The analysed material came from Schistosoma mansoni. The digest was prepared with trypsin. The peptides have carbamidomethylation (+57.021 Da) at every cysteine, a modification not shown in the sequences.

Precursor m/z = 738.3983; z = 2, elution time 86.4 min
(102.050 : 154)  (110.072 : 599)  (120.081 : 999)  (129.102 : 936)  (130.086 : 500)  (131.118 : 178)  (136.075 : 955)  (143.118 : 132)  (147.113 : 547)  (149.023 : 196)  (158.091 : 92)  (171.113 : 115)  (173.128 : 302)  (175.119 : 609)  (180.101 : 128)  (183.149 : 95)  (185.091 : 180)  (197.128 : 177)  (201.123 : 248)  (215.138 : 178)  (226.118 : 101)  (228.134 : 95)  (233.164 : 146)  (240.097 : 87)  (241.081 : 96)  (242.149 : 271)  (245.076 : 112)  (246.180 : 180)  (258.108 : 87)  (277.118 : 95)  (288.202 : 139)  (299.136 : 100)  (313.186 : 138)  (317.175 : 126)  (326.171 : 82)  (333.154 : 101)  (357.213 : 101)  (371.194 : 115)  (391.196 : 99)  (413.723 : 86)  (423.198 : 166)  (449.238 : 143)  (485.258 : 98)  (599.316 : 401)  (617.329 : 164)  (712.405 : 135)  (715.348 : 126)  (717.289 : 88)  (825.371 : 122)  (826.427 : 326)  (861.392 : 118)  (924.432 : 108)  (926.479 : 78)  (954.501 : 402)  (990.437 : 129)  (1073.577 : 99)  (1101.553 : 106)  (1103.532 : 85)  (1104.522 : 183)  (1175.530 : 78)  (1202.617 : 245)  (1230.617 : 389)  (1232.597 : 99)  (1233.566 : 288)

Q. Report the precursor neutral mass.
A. From (m/z − 1.00728) × 2 we get 1474.782 Da.

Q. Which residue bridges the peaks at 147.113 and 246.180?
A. gap=99.067; residue=valine (V); residue mass=99.068

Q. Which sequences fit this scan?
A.
  IRDVDLNQFEVK, 99%

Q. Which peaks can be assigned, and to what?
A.
| m/z | ion |
|---|---|
| 120.081 | immonium F |
| 129.102 | y1-H2O |
| 130.086 | y1-NH3 |
| 147.113 | y1 |
| 246.180 | y2 |
| 357.213 | y3-H2O |
| 413.723 | b7^2+ |
| 599.316 | b5 |
| 712.405 | b6 |
| 826.427 | b7 |
| 954.501 | b8 |
| 1073.577 | y9-H2O |
| 1101.553 | b9 |
| 1202.617 | a10 |
| 1230.617 | b10 |
Looks chimeric with: IQELEEDLEAER, charge 2, m/z 737.36; its peaks: y1 175.119, b2 242.149, b3 371.194, y5 617.329, y7 861.392, y8 990.437